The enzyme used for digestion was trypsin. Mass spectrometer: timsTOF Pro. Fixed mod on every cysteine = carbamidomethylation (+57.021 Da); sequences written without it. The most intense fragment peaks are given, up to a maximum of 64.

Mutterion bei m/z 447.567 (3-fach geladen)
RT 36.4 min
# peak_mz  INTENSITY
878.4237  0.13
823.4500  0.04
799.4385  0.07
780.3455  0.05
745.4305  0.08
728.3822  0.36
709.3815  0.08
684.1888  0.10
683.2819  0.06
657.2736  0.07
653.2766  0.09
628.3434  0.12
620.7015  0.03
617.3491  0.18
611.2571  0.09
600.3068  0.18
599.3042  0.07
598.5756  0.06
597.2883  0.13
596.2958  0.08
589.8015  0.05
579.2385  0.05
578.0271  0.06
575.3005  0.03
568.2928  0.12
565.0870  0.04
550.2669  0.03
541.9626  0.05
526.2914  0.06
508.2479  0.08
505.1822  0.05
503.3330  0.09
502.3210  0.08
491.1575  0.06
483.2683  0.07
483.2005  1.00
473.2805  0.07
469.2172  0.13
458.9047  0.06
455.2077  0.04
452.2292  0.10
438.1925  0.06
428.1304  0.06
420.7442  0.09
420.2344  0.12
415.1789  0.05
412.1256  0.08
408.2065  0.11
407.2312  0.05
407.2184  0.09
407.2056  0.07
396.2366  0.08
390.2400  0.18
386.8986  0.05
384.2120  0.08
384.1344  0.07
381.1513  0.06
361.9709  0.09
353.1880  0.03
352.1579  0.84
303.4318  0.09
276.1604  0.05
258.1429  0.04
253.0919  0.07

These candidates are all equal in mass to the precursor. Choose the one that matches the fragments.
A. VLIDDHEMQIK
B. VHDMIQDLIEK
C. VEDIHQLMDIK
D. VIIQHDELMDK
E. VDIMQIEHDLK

Result: B, VHDMIQDLIEK. The counts of b and y ions that match are 0 for A, 6 for B, 0 for C, 0 for D and 0 for E.

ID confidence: 0.99
Annotated peaks: 258.1429 (y2-H2O), 276.1604 (y2), 352.1579 (b3), 384.1344 (HDM internal), 420.7442 (y7-H2O++), 455.2077 (a4), 483.2005 (b4), 502.3210 (y4), 568.2928 (a5), 596.2958 (b5), 617.3491 (y5), 728.3822 (y6-NH3)